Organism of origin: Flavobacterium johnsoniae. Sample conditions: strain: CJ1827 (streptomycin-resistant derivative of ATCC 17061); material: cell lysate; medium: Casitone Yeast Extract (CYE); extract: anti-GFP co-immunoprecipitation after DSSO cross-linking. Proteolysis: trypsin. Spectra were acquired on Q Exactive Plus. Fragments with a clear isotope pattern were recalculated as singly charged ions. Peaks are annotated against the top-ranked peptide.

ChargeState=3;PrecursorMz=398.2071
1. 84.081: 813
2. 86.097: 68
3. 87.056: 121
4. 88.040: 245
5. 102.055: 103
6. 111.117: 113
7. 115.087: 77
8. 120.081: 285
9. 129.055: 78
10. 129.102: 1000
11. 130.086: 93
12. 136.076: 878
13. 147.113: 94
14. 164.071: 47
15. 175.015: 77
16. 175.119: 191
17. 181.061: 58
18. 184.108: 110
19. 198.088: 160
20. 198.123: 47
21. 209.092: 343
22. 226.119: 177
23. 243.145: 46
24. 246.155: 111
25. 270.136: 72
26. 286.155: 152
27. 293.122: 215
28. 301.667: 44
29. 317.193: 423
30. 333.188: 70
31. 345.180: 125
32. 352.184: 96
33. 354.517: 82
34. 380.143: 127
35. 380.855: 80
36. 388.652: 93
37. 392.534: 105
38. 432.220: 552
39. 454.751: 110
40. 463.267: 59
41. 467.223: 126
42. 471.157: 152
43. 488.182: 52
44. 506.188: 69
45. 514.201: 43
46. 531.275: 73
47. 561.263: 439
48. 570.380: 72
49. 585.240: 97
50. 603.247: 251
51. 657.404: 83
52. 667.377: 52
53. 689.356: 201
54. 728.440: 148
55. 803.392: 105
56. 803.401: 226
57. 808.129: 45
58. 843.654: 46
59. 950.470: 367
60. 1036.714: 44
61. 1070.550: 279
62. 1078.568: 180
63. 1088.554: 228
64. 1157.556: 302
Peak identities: 175.119 y1+; 246.155 y2+; 317.193 y3+; 432.220 y4+; 561.263 y5+; 689.356 y6+; 345.180 y6++; 803.401 y7+; 950.470 y8+; 1078.568 y9+; 243.145 b2+; 467.223 y8-NH3++; 531.275 y9-NH3++; 226.119 b2-NH3+; 87.056 a1+; 392.534 prec-NH3+++; 84.081 Imm-K-NH3; 88.040 Imm-D; 102.055 Imm-E; 120.081 Imm-F
Top candidate: NKFNKEDAAR
Confidence in the match: 0.99
Also possible: n/a
PTMs: none | Chemical formula: C50H81N17O17 | Precursor mass error: -0.1 ppm | Cleavages seen: 9 of 9 | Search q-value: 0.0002 | Protein match: Carboxypeptidase regulatory-like domain-containing protein (SAMN05444388_104406, A0A1M5N398) | Protein's organism: Flavobacterium johnsoniae | Neutral mass: 1191.599 Da